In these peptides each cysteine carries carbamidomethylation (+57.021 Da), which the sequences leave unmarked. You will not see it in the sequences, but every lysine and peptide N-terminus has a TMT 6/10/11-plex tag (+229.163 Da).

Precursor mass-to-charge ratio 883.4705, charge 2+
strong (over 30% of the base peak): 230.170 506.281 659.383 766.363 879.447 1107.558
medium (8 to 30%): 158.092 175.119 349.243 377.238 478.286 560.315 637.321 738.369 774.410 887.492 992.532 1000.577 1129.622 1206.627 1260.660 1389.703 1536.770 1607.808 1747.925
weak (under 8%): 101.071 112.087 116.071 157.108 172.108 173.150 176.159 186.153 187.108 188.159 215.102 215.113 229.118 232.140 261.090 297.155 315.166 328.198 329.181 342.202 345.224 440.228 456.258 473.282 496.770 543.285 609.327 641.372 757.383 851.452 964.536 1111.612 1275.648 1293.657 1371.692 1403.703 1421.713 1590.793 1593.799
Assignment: FEMELIDVSQLGR
Confidence in the match: 0.99
Also possible: none in contention
Precursor mass error: -1.1 ppm; Intensity explained: 90%; Cleavages seen: 12 of 12; Species: Staphylococcus aureus; Measured neutral mass: 1764.926 Da
Annotation: Imm-Q (101.07), Imm-R-NH3 (112.09), y(1)-H2O (157.11), y(1)-NH3 (158.09), y(1) (175.12), int(VS) (187.11), int(DV) (215.10), y(2)-NH3 (215.11), int(ID) (229.12), tag ion (230.17), y(2) (232.14), int(EM) (261.09), int(VSQ-H2O) (297.16), int(VSQ) (315.17), y(3)-NH3 (328.20), int(SQL) (329.18), int(LID) (342.20), y(3) (345.22), a(1) (349.24), b(1) (377.24), y(4)-NH3 (456.26), y(4) (473.28), a(2) (478.29), b(2) (506.28), y(5)-NH3 (543.29), y(5) (560.32), a(3) (609.33), b(3) (637.32), y(6)-H2O (641.37), y(6) (659.38), a(4) (738.37), y(7)-NH3 (757.38), b(4) (766.36), y(7) (774.41), a(5) (851.45), b(5) (879.45), y(8) (887.49), a(6) (964.54), b(6) (992.53), y(9) (1000.58), b(7) (1107.56), y(10)-H2O (1111.61), y(10) (1129.62), b(8) (1206.63), y(11) (1260.66), b(9)-H2O (1275.65), b(9) (1293.66), y(12)-H2O (1371.69), y(12) (1389.70), b(10)-H2O (1403.70), b(10) (1421.71)

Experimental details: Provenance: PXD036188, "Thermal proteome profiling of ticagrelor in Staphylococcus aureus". Origin (species): Staphylococcus aureus. Cells or lysate treated with ticagrelor doses, heated across a temperature range; soluble protein collected, processed by modified SP3, trypsin-digested, TMT-labelled, analysed by shotgun LC-MS/MS on a Q Exactive Orbitrap. Recorded for this sample: tmt mix: ticagrelor doses and temperatures (2D thermal proteome profiling). The proteins had been digested by trypsin. Recorded on Q Exactive.